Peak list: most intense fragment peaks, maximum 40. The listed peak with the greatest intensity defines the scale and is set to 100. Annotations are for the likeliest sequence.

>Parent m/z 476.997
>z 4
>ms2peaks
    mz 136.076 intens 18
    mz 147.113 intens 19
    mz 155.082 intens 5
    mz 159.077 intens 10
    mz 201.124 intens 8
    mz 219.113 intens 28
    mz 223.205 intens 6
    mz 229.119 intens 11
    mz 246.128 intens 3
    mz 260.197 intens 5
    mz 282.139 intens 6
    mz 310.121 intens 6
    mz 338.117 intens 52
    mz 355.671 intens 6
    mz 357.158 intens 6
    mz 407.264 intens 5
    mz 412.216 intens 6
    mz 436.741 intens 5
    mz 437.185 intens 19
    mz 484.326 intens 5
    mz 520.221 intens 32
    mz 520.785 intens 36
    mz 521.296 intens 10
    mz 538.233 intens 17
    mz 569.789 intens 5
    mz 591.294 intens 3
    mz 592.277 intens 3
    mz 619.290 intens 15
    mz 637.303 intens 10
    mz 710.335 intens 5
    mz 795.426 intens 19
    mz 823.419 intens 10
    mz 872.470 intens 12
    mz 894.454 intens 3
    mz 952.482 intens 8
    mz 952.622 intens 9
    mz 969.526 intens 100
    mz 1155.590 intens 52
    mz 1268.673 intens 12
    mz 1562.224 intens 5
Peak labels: y8 at 969.526, y10 at 1155.590, b2 at 338.117, y9^2 at 520.785, b4-H2O at 520.221, y1 at 147.113, b3 at 437.185, immonium Y at 136.076, b4 at 538.233, b5-H2O at 619.290, y7 at 872.470, y11 at 1268.673, ID internal at 229.119, b5 at 637.303, VT internal at 201.124, a2 at 310.121, y2 at 260.197, y7^2 at 436.741, y3 at 407.264, PGHRDF internal at 710.335, PG internal at 155.082, y10-NH3^2 at 569.789
Top hit: [Carbamyl]-YMVTVIDAPGHRDFIK
Assignment confidence: high
Other candidates: none close
Cleavages seen: 11 of 15; Observed mass: 1903.959 Da

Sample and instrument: The sample is from Verticillium dahliae JR2. Recorded for this sample: strain: JR2; material: mycelium; medium: simulated xylem medium; time: 2 days; extract: GFP pull-down eluate. The peptides come from proteins digested with trypsin. Tandem mass spectra were obtained on Q Exactive HF. Multiply charged fragments may be listed at their singly charged m/z, since the data were charge-deconvoluted.